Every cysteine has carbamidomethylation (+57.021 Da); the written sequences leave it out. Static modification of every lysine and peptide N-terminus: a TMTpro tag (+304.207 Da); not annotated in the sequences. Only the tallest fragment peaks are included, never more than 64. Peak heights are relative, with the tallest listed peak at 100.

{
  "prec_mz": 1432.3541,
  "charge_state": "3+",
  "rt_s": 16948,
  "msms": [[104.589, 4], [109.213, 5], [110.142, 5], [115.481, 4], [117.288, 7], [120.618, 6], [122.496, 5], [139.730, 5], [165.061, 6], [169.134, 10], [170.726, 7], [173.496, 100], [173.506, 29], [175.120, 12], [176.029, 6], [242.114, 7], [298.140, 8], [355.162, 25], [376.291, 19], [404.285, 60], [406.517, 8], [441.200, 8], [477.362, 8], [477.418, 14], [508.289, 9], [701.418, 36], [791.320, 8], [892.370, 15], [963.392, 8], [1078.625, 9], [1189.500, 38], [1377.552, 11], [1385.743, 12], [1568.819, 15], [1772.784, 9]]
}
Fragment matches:
175.120	y1
298.140	int PAE
355.162	int QPE
376.291	a1
404.285	b1
441.200	int PLDD
701.418	b4
791.320	y6
892.370	y7
1189.500	y10
1377.552	y12
1568.819	b12
1772.784	y16
Leading candidate: VPAEPLDDLEGQPEQTGTLEVPVAQGMPEATEQDEDR (confidence 0.90)
Modified residues: only the fixed ones; Chemical formula: C175[13C]7H289N45[15N]2O70S; Mass error: +0.2 ppm; Bond coverage: 9 of 36; From protein: Nestin (Nes, Q6P5H2); Taxon: Mus musculus; Precursor neutral mass: 4294.040 Da; Order not shown by the fragments: P2-E4, P5-Q12, P13-V21, P22-Q25, G26-M27, P28-A30, E32-D36

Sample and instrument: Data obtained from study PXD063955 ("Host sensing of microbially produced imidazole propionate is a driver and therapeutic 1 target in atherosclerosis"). Taxon: Mus musculus. The protein sample was treated with trypsin for digestion. Acquisition details: instrument Orbitrap Fusion, fragmentation HCD.